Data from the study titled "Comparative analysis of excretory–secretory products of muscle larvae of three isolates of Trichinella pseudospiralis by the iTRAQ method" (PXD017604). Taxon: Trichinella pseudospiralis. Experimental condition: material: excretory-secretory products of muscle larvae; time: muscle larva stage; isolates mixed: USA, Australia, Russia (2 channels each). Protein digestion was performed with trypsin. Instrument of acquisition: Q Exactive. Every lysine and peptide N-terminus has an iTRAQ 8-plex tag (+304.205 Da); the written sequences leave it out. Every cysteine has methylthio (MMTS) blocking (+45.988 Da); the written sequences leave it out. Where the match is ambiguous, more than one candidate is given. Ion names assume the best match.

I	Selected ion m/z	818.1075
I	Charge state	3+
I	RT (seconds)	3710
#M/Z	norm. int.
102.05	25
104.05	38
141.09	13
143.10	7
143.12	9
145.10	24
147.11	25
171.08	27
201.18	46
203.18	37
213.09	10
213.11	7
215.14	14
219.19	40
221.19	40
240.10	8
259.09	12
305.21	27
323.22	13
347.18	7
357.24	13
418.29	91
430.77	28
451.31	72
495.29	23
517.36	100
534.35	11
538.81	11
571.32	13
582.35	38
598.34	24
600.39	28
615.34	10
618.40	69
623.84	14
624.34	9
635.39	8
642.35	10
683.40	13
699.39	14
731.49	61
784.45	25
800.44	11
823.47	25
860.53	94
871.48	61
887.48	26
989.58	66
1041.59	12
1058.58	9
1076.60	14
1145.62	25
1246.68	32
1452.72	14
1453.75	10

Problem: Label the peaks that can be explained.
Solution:
451.31	y1
582.35	y2
683.40	y3
784.45	y4
871.48	y5
1041.59	y7
418.29	b1
517.36	b2
618.40	b3
731.49	b4
860.53	b5
989.58	b6
1076.60	b7
600.39	b3-H2O
1058.58	b7-H2O
1145.62	b8-H2O
1246.68	b9-H2O
215.14	int. TL
259.09	int. EE
102.05	imm. E
104.05	imm. M
305.21	whole tag

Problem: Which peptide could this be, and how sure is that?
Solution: LVTLEESSTM(ox)GISTTMK (0.95); or LVTLEESSTMGISTTM(ox)K (0.05)
Localization is not certain.

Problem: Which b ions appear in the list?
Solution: b1, b2, b3, b4, b5, b6 and b7.